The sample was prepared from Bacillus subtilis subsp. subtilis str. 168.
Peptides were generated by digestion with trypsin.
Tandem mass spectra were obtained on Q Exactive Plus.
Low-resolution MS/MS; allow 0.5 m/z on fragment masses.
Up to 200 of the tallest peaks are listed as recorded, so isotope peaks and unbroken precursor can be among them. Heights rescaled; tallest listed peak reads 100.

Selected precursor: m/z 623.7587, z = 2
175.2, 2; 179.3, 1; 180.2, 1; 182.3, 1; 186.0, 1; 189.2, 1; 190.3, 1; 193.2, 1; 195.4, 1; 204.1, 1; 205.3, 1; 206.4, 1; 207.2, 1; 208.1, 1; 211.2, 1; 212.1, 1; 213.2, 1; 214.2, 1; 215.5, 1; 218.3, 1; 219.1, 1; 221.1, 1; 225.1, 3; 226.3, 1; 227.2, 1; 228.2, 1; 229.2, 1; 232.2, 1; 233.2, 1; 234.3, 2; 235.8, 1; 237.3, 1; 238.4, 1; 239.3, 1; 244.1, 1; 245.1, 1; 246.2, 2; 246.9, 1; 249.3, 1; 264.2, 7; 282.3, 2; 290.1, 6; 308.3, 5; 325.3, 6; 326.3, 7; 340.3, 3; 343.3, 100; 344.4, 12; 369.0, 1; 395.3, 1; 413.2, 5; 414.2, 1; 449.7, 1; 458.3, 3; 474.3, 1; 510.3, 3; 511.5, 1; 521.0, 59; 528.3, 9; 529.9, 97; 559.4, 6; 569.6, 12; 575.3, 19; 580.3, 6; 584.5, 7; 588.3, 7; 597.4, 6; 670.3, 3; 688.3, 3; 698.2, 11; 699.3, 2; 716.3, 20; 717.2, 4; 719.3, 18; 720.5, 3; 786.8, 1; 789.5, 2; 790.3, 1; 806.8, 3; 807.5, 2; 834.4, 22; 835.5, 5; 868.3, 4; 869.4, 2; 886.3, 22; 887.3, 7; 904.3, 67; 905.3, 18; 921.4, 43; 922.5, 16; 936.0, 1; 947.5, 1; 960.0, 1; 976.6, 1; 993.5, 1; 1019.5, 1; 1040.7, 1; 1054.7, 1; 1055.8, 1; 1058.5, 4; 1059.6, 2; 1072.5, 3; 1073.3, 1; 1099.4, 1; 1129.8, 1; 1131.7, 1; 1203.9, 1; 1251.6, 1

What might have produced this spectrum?
STHSDC(cam)TDPAR 0.99

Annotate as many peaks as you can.
246.2 = y2; 308.3 = b3-H2O; 325.3 = y3-H2O; 343.3 = y3; 413.2 = b4; 414.2 = b4 M+1; 458.3 = y4; 510.3 = b5-H2O; 521.0 = y9-H2O^2+; 528.3 = b5; 529.9 = y9^2+; 559.4 = y5; 580.3 = y10^2+; 670.3 = b6-H2O; 688.3 = b6; 719.3 = y6; 720.5 = y6 M+1; 789.5 = b7; 834.4 = y7; 835.5 = y7 M+1; 886.3 = b8-H2O; 887.3 = b8-H2O M+1; 904.3 = b8; 905.3 = b8 M+1; 921.4 = y8; 922.5 = y8 M+1; 1058.5 = y9; 1059.6 = y9 M+1; 1072.5 = b10; 1073.3 = b10 M+1

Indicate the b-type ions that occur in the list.
b4, b5, b6, b7, b8 and b10.